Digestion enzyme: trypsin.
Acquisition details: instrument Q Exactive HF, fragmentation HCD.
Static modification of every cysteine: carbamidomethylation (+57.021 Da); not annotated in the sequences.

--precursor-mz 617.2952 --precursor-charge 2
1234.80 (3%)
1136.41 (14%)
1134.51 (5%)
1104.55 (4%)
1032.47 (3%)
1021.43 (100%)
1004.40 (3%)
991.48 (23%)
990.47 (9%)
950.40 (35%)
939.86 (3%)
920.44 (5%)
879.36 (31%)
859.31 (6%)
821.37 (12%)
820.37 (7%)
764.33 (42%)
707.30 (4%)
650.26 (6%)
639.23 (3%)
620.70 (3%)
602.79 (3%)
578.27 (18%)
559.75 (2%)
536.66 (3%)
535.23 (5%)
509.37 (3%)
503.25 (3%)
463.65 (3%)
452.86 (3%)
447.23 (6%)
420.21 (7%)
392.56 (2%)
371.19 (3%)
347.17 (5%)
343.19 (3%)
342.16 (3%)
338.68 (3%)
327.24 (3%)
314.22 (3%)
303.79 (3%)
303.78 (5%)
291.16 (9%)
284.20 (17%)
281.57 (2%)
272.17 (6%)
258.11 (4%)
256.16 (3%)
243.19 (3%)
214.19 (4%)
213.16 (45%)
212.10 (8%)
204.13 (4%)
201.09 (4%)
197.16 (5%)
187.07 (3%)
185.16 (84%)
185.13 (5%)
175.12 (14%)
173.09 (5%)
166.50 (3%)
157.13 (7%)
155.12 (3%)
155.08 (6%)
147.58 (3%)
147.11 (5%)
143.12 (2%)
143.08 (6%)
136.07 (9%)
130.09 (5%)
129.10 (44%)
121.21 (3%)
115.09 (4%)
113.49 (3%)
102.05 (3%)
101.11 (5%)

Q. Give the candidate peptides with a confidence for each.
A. {"VIAADGEMNASR": "99%"}

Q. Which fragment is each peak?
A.
y(10)+ 1021.43
a(2)+ 185.16
b(2)+ 213.16
y(7)+ 764.33
y(9)+ 950.40
y(8)+ 879.36
y(5)+ 578.27
b(3)+ 284.20
y(1)+ 175.12
int IA-CO 157.13
int AA 143.08
y(4)+ 447.23
y(11)+ 1134.51
int IA 185.13
y(6)+ 707.30
int AA-CO 115.09
int AAD 258.11
y(10)-NH3+ 1004.40
int IAA 256.16
int IAAD 371.19
imm E 102.05
int AD 187.07

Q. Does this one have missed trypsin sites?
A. Zero.

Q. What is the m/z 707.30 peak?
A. m/z 707.30 is y(6)+: the last 6 residues (EMNASR), charge 1+.

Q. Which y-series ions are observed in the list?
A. y1, y4, y5, y6, y7, y8, y9, y10 and y11.